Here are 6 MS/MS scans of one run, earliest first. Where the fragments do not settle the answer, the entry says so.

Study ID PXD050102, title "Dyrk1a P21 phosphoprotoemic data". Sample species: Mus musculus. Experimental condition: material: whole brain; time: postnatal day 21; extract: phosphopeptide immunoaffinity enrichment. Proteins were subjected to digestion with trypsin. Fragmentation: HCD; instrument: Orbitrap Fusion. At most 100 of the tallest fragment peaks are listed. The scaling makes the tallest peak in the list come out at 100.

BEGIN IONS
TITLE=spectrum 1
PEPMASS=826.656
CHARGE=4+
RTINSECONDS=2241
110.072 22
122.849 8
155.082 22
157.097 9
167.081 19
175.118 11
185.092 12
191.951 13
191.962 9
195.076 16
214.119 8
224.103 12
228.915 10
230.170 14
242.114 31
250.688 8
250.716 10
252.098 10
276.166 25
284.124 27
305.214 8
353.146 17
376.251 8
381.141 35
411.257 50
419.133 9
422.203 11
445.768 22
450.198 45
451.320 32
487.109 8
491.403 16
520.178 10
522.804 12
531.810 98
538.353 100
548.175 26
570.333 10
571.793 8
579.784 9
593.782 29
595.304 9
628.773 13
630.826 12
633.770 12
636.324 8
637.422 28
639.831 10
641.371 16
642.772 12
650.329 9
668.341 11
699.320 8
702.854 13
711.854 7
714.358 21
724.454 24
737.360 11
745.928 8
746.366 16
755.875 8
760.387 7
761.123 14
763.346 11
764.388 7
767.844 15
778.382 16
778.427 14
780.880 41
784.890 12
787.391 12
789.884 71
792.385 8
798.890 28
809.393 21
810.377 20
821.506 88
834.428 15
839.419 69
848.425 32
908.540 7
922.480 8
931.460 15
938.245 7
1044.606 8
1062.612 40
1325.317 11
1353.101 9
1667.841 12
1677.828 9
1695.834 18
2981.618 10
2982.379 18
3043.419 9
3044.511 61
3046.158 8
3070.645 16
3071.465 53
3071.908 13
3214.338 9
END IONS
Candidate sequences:
1. (+304.21)-GAHAHSGPTSAGSSSVPS(+79.97)PGQPGSPSVSK(+304.21) 0.50
2. (+304.21)-GAHAHSGPTSAGSS(+79.97)SVPSPGQPGSPSVSK(+304.21) 0.15
3. (+304.21)-GAHAHSGPTSAGS(+79.97)SSVPSPGQPGSPSVSK(+304.21) 0.10
4. (+304.21)-GAHAHSGPTS(+79.97)AGSSSVPSPGQPGSPSVSK(+304.21) 0.05
The doubt is over which residue is modified.
Measured neutral mass: 3302.595 Da
Identified fragments (first sequence): immonium H = 110.072, int(GP) = 155.082, int(SP-CO) = 157.097, int(SP-H2O) = 167.081, int(SP) = 185.092, int(SGP-H2O) = 224.103, int(SGP) = 242.114, intact tag = 305.214, y_5++ = 411.257, int(PS(+79.97)PG) = 419.133, y_6-H2O++ = 445.768, y_1 = 451.320, y_8-H2O++ = 522.804, y_8++ = 531.810, y_2 = 538.353, b_3 = 570.333, b_10-H2O++ = 595.304, b_11-H2O++ = 630.826, y_3 = 637.422, b_11++ = 639.831, b_4 = 641.371, b_12++ = 668.341, b_13-H2O++ = 702.854, b_13++ = 711.854, y_4 = 724.454, b_14-H2O++ = 746.366, b_5 = 778.427, b_15-H2O++ = 789.884, b_15++ = 798.890, y_5 = 821.506, b_16-H2O++ = 839.419, b_16++ = 848.425, y_6 = 908.540, b_7 = 922.480, b_18-H3PO4++ = 931.460, y_8-H2O = 1044.606, y_8 = 1062.612, a_16 = 1667.841, b_16-H2O = 1677.828, b_16 = 1695.834

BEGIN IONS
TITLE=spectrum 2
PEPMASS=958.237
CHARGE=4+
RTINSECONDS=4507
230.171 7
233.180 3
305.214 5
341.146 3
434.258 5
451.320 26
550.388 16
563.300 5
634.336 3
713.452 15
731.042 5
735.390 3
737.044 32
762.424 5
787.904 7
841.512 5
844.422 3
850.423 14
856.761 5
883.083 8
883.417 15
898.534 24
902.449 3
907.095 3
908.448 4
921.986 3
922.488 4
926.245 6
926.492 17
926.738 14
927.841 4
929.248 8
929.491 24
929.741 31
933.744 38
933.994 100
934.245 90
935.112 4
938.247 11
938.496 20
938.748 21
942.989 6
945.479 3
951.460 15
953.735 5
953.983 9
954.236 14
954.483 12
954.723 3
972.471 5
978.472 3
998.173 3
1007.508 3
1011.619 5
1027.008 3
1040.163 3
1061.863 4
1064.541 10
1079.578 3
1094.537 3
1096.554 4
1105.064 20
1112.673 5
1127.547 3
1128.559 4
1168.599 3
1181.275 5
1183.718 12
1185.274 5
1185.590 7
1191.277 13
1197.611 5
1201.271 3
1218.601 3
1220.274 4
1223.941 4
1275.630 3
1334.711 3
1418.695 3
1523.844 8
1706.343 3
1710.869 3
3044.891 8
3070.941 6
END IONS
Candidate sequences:
1. (+304.21)-EEATSELPGAERPGRPASS(+79.97)PQDATIGQYVK(+304.21) 0.80
2. (+304.21)-EEATSELPGAERPGRPAS(+79.97)SPQDATIGQYVK(+304.21) 0.20
The doubt is over which residue is modified.
Measured neutral mass: 3828.919 Da
Identified fragments (first sequence): intact tag = 305.214, int(PQD) = 341.146, b_1 = 434.258, y_1 = 451.320, y_2 = 550.388, b_2 = 563.300, b_3 = 634.336, y_3 = 713.452, b_4 = 735.390, y_11++ = 762.424, b_12++ = 787.904, y_4 = 841.512, b_22+++ = 883.083, b_22+++ M+1 = 883.417, y_5 = 898.534, precursor-H3PO4++++ = 933.744, b_15-H2O++ = 933.994, b_15++ = 942.989, b_6 = 951.460, precursor-H2O++++ = 953.735, precursor-NH3++++ = 953.983, precursor-NH3++++ M+1 = 954.236, precursor-NH3++++ M+2 = 954.483, y_6 = 1011.619, b_7 = 1064.541, y_18-H3PO4++ = 1079.578, b_19-H3PO4++ = 1105.064, y_7 = 1112.673, y_18++ = 1128.559, y_19-H2O++ = 1197.611, y_23-H3PO4++ = 1334.711, b_11 = 1418.695, y_11 = 1523.844, b_14-H2O = 1710.869

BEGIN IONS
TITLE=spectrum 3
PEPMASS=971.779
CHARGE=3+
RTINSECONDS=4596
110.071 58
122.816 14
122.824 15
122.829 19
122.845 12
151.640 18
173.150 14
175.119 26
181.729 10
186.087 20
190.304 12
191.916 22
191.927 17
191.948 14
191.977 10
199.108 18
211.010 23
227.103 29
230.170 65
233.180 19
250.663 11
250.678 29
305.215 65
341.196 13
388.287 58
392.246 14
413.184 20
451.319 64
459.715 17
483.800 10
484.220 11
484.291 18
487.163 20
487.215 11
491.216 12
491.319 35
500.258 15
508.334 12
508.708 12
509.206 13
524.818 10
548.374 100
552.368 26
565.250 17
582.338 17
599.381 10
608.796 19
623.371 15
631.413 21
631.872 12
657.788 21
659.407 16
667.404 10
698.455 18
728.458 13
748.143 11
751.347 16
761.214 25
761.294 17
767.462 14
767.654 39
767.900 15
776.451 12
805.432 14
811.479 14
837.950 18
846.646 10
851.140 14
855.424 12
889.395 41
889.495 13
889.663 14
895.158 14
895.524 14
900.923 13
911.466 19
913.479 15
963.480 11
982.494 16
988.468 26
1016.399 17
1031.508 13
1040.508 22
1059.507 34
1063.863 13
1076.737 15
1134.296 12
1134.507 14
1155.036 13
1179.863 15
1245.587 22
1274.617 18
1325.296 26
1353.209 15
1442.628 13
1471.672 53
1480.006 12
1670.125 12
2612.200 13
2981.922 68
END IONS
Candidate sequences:
1. (+304.21)-SNS(+79.97)DNNLNAGAPEWAVC(+57.02)SAATSHR 0.80
2. (+304.21)-S(+79.97)NSDNNLNAGAPEWAVC(+57.02)SAATSHR 0.05
The doubt is over which residue is modified.
Measured neutral mass: 2912.315 Da
Identified fragments (first sequence): immonium H = 110.071, y_1 = 175.119, intact tag = 305.215, b_1 = 392.246, y_4 = 500.258, y_8 = 889.395, y_9 = 988.468, b_6 = 1016.399, b_7-H3PO4 = 1031.508, y_10 = 1059.507, y_11 = 1245.587, b_11 = 1442.628, y_13 = 1471.672

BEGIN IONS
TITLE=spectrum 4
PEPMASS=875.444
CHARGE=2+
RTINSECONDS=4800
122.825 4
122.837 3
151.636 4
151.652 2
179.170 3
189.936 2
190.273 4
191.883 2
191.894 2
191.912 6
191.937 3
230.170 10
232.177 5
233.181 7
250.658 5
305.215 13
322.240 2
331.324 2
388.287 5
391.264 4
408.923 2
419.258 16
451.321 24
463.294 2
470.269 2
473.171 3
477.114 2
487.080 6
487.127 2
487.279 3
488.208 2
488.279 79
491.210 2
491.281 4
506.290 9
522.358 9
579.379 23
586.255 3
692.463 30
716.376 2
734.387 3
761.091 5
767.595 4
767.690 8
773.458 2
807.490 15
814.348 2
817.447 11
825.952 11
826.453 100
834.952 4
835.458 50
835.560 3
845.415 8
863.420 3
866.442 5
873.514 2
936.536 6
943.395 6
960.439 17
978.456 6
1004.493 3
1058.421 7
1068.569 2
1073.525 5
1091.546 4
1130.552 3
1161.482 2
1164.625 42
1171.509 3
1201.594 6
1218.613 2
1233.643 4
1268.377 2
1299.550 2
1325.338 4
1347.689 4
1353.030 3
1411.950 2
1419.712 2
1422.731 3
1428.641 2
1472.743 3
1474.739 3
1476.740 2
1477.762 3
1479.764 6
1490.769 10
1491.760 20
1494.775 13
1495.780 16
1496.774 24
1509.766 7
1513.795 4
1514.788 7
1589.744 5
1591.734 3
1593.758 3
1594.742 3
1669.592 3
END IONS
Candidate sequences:
1. (+304.21)-NS(+79.97)PMEDLGAK(+304.21) 0.99
Explained intensity: 53% | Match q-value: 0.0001 | Measured neutral mass: 1748.873 Da
Identified fragments: intact tag = 305.215, a_1 = 391.264, b_1 = 419.258, y_1 = 451.321, int(PMED) = 473.171, b_2-H3PO4 = 488.279, y_2 = 522.358, y_3 = 579.379, b_2 = 586.255, y_4 = 692.463, b_4-H3PO4 = 716.376, y_5 = 807.490, b_4 = 814.348, precursor-H3PO4++ = 826.453, b_5-H3PO4 = 845.415, precursor-H2O++ = 866.442, y_6 = 936.536, b_5 = 943.395, b_6-H3PO4 = 960.439, b_6 = 1058.421, b_7-H3PO4 = 1073.525, b_8-H3PO4 = 1130.552, y_8 = 1164.625, b_7 = 1171.509, b_9-H3PO4 = 1201.594, y_9-H3PO4 = 1233.643

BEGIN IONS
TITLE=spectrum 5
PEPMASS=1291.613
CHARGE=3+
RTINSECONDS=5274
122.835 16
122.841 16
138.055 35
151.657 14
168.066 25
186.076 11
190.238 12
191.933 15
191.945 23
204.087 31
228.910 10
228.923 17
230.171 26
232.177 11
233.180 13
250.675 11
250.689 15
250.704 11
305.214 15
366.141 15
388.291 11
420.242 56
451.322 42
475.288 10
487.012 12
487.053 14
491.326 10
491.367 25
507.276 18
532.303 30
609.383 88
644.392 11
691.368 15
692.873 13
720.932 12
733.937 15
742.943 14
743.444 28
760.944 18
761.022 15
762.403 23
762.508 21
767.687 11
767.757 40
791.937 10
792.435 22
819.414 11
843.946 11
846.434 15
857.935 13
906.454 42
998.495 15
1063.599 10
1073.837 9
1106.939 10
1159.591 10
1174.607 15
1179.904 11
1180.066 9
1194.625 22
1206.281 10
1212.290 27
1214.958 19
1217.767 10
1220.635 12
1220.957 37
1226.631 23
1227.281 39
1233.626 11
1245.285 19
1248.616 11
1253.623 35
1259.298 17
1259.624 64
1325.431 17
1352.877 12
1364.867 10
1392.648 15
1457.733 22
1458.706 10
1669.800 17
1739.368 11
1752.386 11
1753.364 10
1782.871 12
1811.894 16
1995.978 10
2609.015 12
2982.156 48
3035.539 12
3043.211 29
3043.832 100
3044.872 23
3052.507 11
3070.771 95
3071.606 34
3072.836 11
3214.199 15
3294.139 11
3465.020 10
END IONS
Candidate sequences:
1. (+304.21)-DSPSAGSPMEQSESTLSQS(+79.97)PTS(+79.97)PTTRPTLK(+304.21) 0.40
2. (+304.21)-DSPSAGSPMEQSESTLS(+79.97)QSPTS(+79.97)PTTRPTLK(+304.21) 0.10
3. (+304.21)-DSPSAGSPMEQS(+79.97)ESTLSQSPTS(+79.97)PTTRPTLK(+304.21) 0.10
4. (+304.21)-DSPSAGSPMEQSES(+79.97)TLSQSPTS(+79.97)PTTRPTLK(+304.21) 0.10
The doubt is over which residue is modified.
Measured neutral mass: 3871.817 Da
Identified fragments (first sequence): intact tag = 305.214, b_1 = 420.242, y_1 = 451.322, b_2 = 507.276, y_8++ = 609.383, b_4 = 691.368, y_9++ = 692.873, y_11-H3PO4++ = 742.943, b_5 = 762.403, y_4 = 762.508, y_11++ = 791.937, b_6 = 819.414, b_7 = 906.454, y_8 = 1217.767

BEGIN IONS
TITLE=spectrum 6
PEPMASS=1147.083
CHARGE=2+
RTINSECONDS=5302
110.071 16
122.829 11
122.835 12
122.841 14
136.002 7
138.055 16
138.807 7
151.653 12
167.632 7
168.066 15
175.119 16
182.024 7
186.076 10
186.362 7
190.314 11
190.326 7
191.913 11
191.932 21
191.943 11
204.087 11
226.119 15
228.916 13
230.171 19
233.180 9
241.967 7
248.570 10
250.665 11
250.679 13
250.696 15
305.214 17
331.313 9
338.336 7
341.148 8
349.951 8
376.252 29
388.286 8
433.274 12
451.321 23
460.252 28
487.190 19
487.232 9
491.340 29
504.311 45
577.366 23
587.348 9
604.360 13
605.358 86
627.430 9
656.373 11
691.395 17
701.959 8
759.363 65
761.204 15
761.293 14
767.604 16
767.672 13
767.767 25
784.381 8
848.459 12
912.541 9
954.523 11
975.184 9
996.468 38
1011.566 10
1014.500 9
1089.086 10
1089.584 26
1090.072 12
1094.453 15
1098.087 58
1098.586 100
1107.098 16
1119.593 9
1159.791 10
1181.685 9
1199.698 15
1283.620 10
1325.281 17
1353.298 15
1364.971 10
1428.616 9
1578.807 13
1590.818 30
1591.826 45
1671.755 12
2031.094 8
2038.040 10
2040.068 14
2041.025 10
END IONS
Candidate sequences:
1. (+304.21)-AQTPPISSLPAS(+79.97)PSDEVGR 0.90
Explained intensity: 44% | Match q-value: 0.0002 | Measured neutral mass: 2292.151 Da
Identified fragments: y_1 = 175.119, intact tag = 305.214, b_1 = 376.252, y_4 = 460.252, b_2 = 504.311, a_3 = 577.366, b_3-H2O = 587.348, b_3 = 605.358, y_7 = 759.363, b_6 = 912.541, y_10-H3PO4 = 996.468, y_10 = 1094.453, precursor-H3PO4++ = 1098.087, precursor-H3PO4++ M+1 = 1098.586, b_9-H2O = 1181.685, b_9 = 1199.698, y_13-H3PO4 = 1283.620, y_16-H3PO4 = 1590.818, y_16-H3PO4 M+1 = 1591.826, y_16-NH3 = 1671.755